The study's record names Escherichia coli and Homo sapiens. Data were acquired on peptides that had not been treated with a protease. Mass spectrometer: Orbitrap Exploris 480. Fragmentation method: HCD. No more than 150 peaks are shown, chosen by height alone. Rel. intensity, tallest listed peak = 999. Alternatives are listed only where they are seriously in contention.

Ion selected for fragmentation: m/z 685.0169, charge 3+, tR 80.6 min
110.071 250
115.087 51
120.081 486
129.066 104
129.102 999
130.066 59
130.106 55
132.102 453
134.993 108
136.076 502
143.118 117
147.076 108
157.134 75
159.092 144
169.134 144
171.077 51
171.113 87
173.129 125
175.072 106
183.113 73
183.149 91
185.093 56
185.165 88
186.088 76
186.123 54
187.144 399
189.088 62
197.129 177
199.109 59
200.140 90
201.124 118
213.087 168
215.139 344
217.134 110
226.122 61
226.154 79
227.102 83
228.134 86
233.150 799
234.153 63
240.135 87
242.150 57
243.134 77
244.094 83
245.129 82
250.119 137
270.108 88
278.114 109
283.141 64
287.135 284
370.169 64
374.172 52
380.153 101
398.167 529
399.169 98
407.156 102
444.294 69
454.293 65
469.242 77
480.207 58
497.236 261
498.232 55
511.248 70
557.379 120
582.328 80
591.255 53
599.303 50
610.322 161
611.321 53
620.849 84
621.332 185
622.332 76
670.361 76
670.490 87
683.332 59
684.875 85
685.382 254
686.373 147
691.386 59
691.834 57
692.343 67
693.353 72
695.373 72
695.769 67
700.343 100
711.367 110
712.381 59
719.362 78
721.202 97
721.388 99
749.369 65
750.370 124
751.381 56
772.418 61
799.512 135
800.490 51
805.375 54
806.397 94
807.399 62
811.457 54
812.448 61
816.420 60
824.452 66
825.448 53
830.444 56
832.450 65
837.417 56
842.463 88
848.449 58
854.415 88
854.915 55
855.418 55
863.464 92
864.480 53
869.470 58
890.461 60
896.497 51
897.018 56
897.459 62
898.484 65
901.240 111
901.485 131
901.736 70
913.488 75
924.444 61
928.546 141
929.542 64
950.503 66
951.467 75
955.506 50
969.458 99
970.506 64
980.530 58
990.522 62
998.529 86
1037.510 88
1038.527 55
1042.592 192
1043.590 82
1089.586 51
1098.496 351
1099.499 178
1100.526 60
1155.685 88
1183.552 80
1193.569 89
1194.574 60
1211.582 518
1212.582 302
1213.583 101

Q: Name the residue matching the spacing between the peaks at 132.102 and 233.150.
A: That is a gap of 101.048, so it matches threonine (T) (residue mass 101.048).

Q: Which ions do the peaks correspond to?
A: 132.102 [y1] | 136.076 [imm(Y)] | 147.076 [a2] | 175.072 [b2] | 215.139 [y2-H2O] | 233.150 [y2] | 234.153 [y2+i] | 244.094 [b3-H2O] | 270.108 [int. PDG] | 398.167 [int. PDGQ] | 399.169 [int. PDGQ+i] | 497.236 [int. PDGQV] | 591.255 [b6] | 610.322 [int. PDGQVI] | 611.321 [int. PDGQVI+i] | 719.362 [b7] | 806.397 [b8] | 807.399 [b8+i] | 824.452 [y8-H2O] | 842.463 [y8] | 854.415 [b16^2] | 854.915 [b16^2+i] | 855.418 [b16^2+2i] | 969.458 [b9] | 1098.496 [b10] | 1099.499 [b10+i] | 1193.569 [b11-H2O] | 1194.574 [b11-H2O+i] | 1211.582 [b11] | 1212.582 [b11+i] | 1213.583 [b11+2i]

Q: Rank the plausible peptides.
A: SSSSLEKSYELPDGQVITI
Estimated probability: 99%
Other candidates: n/a

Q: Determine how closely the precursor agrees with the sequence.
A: Calculated m/z 685.0160 implies an error of +1.3 ppm.

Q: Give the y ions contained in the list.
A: y1, y2 and y8.